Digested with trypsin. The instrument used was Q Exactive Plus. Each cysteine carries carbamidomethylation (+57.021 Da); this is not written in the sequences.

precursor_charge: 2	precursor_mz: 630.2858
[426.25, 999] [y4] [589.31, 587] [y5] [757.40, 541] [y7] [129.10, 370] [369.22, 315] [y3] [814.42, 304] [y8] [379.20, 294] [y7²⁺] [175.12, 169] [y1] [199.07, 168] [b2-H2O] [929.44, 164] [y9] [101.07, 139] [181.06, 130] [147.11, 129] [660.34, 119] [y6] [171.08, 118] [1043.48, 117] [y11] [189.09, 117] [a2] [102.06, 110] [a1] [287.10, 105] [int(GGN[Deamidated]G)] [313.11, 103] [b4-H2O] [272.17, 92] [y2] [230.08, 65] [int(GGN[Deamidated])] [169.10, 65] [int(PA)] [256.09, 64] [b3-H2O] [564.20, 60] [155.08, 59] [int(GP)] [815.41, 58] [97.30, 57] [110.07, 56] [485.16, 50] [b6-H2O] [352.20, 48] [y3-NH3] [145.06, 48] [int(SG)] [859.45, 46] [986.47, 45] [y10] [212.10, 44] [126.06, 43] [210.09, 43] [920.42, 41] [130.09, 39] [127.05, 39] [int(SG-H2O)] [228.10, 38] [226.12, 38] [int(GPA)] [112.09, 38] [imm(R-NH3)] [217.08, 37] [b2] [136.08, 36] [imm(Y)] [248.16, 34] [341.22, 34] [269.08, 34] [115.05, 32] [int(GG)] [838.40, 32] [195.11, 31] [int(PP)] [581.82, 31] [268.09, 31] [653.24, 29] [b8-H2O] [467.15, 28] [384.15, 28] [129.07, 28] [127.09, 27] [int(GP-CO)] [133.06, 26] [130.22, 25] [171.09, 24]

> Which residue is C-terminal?
Arginine, symbol R.

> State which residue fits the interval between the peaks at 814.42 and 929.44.
The gap equals 115.02 and corresponds to asparagine (N) with deamidation, which has a residue mass of 115.03.

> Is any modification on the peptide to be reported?
Modified: yes (deamidation on N5).

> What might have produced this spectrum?
ESGGN[Deamidated]GPAYGPPR
Match probability: 99%

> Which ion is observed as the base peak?
m/z 426.25 = y4; the last 4 residues (GPPR), charge 1+.

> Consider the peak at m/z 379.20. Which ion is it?
The ion at m/z 379.20 is y7²⁺, corresponding to the last 7 residues (PAYGPPR), charge 2+.